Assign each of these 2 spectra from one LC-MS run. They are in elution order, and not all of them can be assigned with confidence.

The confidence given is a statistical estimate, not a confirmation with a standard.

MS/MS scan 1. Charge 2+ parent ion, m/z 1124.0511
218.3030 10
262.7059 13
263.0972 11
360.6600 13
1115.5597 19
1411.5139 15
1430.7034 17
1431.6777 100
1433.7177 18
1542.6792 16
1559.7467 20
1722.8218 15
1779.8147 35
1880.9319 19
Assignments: 1431.6777: y13, 1779.8147: y16, 1559.7467: y14, 1115.5597: parent-NH3²⁺, 1722.8218: y15
Proposed sequence: LPSAVGYQPTLADEMGALQ(deam)ER, 45%; alternatively LPSAVGYQ(deam)PTLADEMGALQER, 5%; alternatively none of these, 50%
Positional isomers that this scan does not fully resolve.
Precursor neutral mass: 2246.088 Da

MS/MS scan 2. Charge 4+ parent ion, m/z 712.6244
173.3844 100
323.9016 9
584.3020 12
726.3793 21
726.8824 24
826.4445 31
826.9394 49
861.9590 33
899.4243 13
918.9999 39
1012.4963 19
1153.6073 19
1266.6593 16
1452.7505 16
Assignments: 826.9394: y14²⁺, 918.9999: y16²⁺, 726.8824: y12²⁺, 1153.6073: y9, 1266.6593: y10, 1452.7505: b15, 584.3020: b6
Proposed sequence: ANDVAIADQLLASIGQ(deam)ISDIFWETKK, 65%; alternatively ANDVAIADQ(deam)LLASIGQISDIFWETKK, 10%; alternatively AN(deam)DVAIADQLLASIGQISDIFWETKK, 5%; alternatively none of these, 20%
Positional isomers that this scan does not fully resolve.
Precursor neutral mass: 2846.468 Da

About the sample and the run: Species: Ferrimicrobium acidiphilum DSM 19497. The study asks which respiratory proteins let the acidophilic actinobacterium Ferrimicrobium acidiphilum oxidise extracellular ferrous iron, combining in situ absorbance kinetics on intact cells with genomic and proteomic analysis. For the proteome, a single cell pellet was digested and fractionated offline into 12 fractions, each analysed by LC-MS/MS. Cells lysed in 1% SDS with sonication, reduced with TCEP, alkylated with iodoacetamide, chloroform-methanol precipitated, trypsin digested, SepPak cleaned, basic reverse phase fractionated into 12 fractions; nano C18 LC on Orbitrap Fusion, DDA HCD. Experimental condition: strain: DSM 19497; material: cells. Enzyme used for proteolysis: trypsin. Acquisition details: instrument Orbitrap Fusion, fragmentation HCD.